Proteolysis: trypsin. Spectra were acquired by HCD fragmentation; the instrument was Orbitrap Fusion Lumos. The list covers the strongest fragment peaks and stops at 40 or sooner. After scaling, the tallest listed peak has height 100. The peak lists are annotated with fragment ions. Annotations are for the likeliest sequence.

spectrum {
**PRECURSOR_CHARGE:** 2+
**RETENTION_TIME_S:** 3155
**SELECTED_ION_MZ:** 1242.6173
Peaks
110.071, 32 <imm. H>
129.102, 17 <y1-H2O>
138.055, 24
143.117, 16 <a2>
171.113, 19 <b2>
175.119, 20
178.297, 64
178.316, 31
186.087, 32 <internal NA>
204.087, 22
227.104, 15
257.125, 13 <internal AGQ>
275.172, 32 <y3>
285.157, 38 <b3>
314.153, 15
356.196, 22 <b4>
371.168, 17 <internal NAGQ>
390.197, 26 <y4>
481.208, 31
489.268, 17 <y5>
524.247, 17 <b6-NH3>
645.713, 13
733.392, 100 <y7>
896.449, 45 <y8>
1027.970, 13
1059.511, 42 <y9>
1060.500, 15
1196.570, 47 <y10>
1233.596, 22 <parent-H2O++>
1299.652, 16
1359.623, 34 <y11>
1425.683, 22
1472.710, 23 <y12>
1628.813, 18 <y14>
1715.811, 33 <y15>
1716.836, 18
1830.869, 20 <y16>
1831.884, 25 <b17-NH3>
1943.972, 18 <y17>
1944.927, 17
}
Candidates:
* AVNAGQIDSGVIYHYYPFVDGAK 0.99
Molecular formula: C115H166N28O34
Theoretical neutral mass: 2483.2121 Da
Order not fixed by the main ion series: A1-V2, G5-Q6, G10-V11, P17-F18, G21-K23